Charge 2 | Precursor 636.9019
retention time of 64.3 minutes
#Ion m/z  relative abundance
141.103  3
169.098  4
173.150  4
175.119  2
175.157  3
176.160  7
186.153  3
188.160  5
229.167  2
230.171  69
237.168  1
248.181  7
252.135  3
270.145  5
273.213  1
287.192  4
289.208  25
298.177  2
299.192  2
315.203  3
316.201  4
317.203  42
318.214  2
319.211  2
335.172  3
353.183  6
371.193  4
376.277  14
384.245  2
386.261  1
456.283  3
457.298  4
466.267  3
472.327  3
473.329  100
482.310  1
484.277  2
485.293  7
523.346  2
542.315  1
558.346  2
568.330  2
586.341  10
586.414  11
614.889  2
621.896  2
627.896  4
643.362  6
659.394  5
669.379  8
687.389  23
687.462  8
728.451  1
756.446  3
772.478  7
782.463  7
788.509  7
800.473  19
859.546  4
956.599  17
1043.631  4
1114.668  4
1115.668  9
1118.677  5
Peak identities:
| m/z | ion |
|---|---|
| 141.103 | int PA-CO |
| 169.098 | int PA |
| 230.171 | whole tag |
| 252.135 | int PAT-H2O |
| 270.145 | int PAT |
| 289.208 | a1 |
| 317.203 | b1 |
| 371.193 | int PATT |
| 376.277 | y1 |
| 386.261 | a2 |
| 457.298 | a3 |
| 473.329 | y2 |
| 484.277 | int PATTL |
| 485.293 | b3 |
| 558.346 | a4 |
| 568.330 | b4-H2O |
| 586.341 | b4 |
| 586.414 | y3 |
| 627.896 | p-H2O++ |
| 659.394 | a5 |
| 669.379 | b5-H2O |
| 687.389 | b5 |
| 687.462 | y4 |
| 772.478 | a6 |
| 782.463 | b6-H2O |
| 788.509 | y5 |
| 800.473 | b6 |
| 859.546 | y6 |
| 956.599 | y7 |
Top candidate: [TMT6plex]-SPATTLPK[TMT6plex]
Est. probability: 99%
Calculated monoisotopic mass: 1271.7855 Da
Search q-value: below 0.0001
From protein: Microtubule-associated protein 4 (Map4, P27546)
Residues: 798-805
Taxon: Mus musculus
Measured neutral mass: 1271.789 Da
Stretches of unproven order: none

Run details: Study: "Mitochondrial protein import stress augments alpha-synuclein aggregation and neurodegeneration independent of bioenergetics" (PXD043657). Organism: Mus musculus. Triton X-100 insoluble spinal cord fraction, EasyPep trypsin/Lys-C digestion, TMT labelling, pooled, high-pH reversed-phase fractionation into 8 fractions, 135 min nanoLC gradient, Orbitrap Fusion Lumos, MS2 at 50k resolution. Enzymatic digestion was performed using trypsin. Spectrometer: Orbitrap Fusion Lumos.